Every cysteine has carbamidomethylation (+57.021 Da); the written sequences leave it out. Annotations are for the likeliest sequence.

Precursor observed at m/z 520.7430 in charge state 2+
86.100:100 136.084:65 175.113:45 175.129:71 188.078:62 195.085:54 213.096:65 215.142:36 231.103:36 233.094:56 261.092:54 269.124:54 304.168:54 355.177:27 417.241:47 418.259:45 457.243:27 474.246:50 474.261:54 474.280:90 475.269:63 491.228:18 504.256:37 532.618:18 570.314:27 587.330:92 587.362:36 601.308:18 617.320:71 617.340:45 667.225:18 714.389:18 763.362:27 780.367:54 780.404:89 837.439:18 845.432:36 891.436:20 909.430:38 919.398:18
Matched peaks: 504.256 y4, 617.340 y5 +L, 780.404 y6 +Y, 261.092 b2 +ME, 891.436 y7-H2O, 233.094 a2
Ranking:
* MEYLNQSR, almost certain, 98%
Modifications: none | Calculated monoisotopic mass: 1039.4757 Da | Precursor mass error: -4.1 ppm | Matched intensity: 16% | Bonds covered: 3 of 7 | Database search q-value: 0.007 | Protein: Elongation factor 4 (lepA, O25122) | Location: 438-445

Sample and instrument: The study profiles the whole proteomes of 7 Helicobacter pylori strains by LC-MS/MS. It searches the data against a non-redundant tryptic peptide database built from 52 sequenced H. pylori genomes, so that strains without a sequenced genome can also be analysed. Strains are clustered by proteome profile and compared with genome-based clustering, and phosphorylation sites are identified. Sample details: organism: Helicobacter pylori. The proteins had been digested by trypsin.